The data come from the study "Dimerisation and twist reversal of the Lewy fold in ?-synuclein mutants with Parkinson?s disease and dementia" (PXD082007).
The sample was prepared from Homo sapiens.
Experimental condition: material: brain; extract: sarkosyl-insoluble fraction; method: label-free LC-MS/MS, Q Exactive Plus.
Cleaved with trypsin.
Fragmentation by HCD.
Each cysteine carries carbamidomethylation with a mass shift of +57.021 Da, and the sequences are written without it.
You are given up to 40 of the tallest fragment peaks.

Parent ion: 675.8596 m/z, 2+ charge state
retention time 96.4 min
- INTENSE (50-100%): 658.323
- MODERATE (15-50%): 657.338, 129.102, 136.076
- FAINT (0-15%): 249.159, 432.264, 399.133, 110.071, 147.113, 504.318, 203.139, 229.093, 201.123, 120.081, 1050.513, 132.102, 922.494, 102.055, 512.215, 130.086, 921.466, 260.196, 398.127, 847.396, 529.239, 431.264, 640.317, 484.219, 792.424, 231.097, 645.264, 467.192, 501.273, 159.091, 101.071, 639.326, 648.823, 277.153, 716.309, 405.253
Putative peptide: IYKVPSTETEAL
P(correct): 0.60
Also possible: something else (0.40)
Peak identities:
102.055: imm E
132.102: y1
136.076: imm Y
203.139: y2
249.159: a2
277.153: b2
405.253: b3
501.273: b9-H2O^2+
504.318: b4
847.396: y8